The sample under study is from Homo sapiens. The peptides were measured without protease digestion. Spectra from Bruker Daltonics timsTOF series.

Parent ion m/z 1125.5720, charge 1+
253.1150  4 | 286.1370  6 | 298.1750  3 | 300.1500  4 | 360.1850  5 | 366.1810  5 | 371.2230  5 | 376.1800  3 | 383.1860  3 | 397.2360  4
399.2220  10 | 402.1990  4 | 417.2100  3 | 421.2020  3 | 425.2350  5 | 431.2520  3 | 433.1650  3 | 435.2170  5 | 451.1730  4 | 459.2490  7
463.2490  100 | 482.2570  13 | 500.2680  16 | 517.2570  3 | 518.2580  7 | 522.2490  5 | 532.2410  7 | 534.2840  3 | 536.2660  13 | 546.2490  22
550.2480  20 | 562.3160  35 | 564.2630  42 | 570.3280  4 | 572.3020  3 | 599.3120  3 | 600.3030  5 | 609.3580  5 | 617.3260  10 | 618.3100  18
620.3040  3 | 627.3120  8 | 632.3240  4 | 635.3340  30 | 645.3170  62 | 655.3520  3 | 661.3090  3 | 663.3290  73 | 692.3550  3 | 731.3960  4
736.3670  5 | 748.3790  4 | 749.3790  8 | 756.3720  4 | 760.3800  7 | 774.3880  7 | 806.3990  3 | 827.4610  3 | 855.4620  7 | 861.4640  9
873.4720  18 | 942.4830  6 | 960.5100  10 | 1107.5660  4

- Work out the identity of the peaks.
  253.1150: y2 +SF
463.2490: y4 +PI
562.3160: y5 +V
748.3790: y7 +GE
861.4640: y8 +I
435.2170: b4
564.2630: b5 +E
663.3290: b6 +V
760.3800: b7 +P
873.4720: b8 +I
960.5100: b9 +S
546.2490: b5-18
645.3170: b6-18
855.4620: b8-18
942.4830: b9-18
536.2660: a5
635.3340: a6
1107.5660: precursor-18
286.1370: int(GEV)
298.1750: int(PIS)
300.1500: int(IGE)
383.1860: int(GEVP)
397.2360: int(VPIS)
399.2220: int(IGEV)

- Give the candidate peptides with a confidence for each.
  YTIGEVPISF 99%

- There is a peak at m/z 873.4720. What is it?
  The signal at m/z 873.4720 is annotated b8: the first 8 residues (YTIGEVPI), charge 1+.

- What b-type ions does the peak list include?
  b4, b5, b6, b7, b8 and b9.